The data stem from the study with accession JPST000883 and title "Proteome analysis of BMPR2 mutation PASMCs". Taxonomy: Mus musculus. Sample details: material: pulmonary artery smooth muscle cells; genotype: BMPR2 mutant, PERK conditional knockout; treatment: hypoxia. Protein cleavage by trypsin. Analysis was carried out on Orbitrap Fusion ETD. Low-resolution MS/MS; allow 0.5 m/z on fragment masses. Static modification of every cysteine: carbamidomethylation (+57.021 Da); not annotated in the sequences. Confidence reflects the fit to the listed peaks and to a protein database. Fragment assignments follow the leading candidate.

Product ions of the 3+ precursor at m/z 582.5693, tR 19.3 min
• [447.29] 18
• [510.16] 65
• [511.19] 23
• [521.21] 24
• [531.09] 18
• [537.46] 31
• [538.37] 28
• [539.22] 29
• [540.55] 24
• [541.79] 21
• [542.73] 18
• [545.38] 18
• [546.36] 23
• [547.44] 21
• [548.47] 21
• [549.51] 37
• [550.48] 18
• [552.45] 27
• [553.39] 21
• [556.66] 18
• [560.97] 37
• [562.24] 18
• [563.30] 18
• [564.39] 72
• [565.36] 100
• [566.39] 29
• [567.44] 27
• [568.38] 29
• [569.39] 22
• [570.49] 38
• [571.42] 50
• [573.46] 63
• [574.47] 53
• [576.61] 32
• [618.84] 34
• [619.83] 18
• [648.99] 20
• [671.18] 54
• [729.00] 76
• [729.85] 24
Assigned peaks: y4 at 510.16 | y7²⁺ +HMD at 447.29 | y9²⁺ +GF at 549.51 | y12²⁺ +CQA at 729.00 | b10²⁺ at 618.84 | precursor-H2O³⁺ at 576.61 | y4 M+1 at 511.19
Best match: CECQAGFHMDPHTR [good]
Mods: only the fixed ones | Molecular formula: C70H104N24O23S3 | Theoretical neutral mass: 1744.6868 Da | Error: -0.4 ppm | Share of listed intensity explained: 22% | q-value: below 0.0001 | Taxon: Mus musculus | Measured neutral mass: 1744.686 Da | Residues the ladder does not order: C1-E2, C3-A5, G6-F7, H8-D10, P11-R14